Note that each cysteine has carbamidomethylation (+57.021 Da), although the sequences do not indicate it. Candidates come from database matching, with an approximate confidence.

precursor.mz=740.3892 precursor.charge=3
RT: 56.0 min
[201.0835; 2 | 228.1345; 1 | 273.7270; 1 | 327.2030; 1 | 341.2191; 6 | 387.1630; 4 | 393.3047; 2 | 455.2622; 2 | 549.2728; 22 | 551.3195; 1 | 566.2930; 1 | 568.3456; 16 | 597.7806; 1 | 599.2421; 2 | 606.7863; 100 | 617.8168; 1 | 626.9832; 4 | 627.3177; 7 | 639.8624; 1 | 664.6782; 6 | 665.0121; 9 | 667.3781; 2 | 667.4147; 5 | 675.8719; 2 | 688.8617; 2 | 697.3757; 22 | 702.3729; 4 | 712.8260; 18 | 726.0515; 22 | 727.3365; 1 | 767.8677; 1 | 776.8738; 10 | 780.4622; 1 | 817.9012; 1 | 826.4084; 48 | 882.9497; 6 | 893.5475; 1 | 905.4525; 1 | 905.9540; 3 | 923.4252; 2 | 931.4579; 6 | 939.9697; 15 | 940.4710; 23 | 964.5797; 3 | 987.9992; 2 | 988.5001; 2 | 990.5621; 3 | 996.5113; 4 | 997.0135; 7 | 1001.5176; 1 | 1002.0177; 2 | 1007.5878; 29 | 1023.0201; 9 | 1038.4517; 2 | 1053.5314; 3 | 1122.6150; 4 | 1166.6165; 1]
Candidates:
#1 [+43.0058]-ALINLVKPDDRDPYYLDR (probable, 85%)
Chemical formula: C99H155N27O31 | Precursor error: +3.4 ppm | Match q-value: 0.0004
Assigned peaks: b(2) 228.1345; NLV internal 327.2030; b(3) 341.2191; DDR internal 387.1630; b(4) 455.2622; y(8)(2+) 549.2728; b(5)-NH3 551.3195; y(4) 566.2930; b(5) 568.3456; y(9)-H2O(2+) 597.7806; PDDRD internal 599.2421; y(9)(2+) 606.7863; y(15)(3+) 626.9832; y(15)(3+) isotope 627.3177; b(11)(2+) 639.8624; y(16)(3+) 664.6782; y(16)(3+) isotope 665.0121; b(6) 667.4147; b(12)-NH3(2+) 688.8617; b(12)(2+) 697.3757; y(17)(3+) 702.3729; y(11)(2+) 712.8260; y(12)-H2O(2+) 767.8677; y(12)(2+) 776.8738; y(13)-NH3(2+) 817.9012; y(6) 826.4084; y(14)(2+) 882.9497; y(7)-H2O 923.4252; y(15)-NH3(2+) 931.4579; y(15)(2+) 939.9697; y(15)(2+) isotope 940.4710; y(16)-NH3(2+) 987.9992; y(16)-NH3(2+) isotope 988.5001; b(9)-NH3 990.5621; y(16)(2+) 996.5113; y(16)(2+) isotope 997.0135; b(9) 1007.5878; b(17)(2+) 1023.0201; b(10) 1122.6150

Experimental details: Protein cleavage by trypsin. Spectra were acquired by CID fragmentation; the instrument was LTQ Orbitrap.